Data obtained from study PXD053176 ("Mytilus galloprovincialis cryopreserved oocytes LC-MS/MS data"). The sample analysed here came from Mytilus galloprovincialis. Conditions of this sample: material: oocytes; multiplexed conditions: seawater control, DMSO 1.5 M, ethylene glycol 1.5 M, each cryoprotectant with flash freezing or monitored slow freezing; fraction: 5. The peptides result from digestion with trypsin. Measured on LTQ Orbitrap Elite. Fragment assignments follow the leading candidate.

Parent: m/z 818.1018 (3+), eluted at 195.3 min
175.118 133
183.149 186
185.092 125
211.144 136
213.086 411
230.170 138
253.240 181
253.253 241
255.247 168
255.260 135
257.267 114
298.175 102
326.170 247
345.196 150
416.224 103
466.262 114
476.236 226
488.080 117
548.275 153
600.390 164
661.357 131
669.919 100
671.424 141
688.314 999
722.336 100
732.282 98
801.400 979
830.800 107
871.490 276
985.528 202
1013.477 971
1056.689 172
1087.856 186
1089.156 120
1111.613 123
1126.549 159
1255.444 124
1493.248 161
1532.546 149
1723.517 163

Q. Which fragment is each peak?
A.
  175.118 y1+
  183.149 int. LP-CO
  185.092 int. PD-CO
  211.144 int. LP
  213.086 int. PD
  230.170 whole tag
  326.170 int. PDL
  345.196 b1+
  416.224 y4-H2O+
  476.236 b2+
  548.275 y6+
  661.357 y7+
  688.314 b4+
  801.400 b5+
  871.490 y9+
  985.528 y10+
  1013.477 b7+
  1126.549 b8+

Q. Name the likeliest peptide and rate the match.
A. (+229.16)-DMPDLPDIVIENPLLGGTASR (confident, 99%)

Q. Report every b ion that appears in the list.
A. b1, b2, b4, b5, b7 and b8.